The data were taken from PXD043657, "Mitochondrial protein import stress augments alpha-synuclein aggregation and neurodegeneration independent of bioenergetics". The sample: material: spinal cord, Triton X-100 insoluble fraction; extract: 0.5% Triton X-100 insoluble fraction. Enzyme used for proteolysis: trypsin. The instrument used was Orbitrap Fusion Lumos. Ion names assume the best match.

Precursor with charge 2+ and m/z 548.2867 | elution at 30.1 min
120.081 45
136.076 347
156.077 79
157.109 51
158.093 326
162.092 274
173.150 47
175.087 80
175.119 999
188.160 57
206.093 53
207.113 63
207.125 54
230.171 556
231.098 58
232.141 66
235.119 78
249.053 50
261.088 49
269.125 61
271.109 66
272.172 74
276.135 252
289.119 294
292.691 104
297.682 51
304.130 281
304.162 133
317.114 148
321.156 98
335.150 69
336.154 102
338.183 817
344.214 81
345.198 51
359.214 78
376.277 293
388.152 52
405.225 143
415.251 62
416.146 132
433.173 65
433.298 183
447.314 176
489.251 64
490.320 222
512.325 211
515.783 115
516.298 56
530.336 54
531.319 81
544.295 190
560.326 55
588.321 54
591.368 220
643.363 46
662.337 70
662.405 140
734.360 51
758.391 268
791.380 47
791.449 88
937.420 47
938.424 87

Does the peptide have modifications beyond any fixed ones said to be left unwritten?
Yes, specifically a TMT 6/10/11-plex tag on the N-terminus.

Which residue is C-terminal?
Arginine, symbol R.

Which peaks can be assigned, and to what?
136.076: imm Y, 157.109: y1-H2O, 158.093: y1-NH3, 175.119: y1, 230.171: whole tag, 321.156: y2-NH3, 338.183: y2, 344.214: b1, 415.251: b2, 516.298: a3, 544.295: b3, 643.363: b4, 758.391: b5

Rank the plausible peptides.
(tmt)-NAEVDYR (prob. 0.98)